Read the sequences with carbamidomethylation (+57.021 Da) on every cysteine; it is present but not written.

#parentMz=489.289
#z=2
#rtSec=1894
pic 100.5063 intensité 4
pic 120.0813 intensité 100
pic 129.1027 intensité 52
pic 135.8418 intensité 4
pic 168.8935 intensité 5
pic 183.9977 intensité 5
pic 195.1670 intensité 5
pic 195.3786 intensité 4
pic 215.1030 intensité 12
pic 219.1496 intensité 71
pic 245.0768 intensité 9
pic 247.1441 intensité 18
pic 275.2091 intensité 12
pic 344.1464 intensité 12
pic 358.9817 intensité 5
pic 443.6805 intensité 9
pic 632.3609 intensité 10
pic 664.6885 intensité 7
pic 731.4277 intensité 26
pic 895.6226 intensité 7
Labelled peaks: 120.0813 [F immonium] | 129.1027 [y1-H2O+] | 215.1030 [VD internal] | 219.1496 [a2+] | 245.0768 [DE internal] | 247.1441 [b2+] | 275.2091 [y2+] | 344.1464 [VDE internal] | 632.3609 [y5+] | 731.4277 [y6+]
Peptide call: VFVDELKK
Chance of being right: 0.90
Modifications: none; Elemental formula: C46H76N10O13; Calculated mass: 976.5593 Da; Share of listed intensity explained: 85%; Cleavages seen: 3 of 7; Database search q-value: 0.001; Precursor neutral mass: 976.563 Da; Order taken from the database: V1-F2, D4-L6

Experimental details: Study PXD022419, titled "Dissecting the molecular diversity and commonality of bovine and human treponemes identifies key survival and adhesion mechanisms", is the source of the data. The sample: material: cell pellet. Digestion was done with trypsin. Instrument for these spectra: Q Exactive.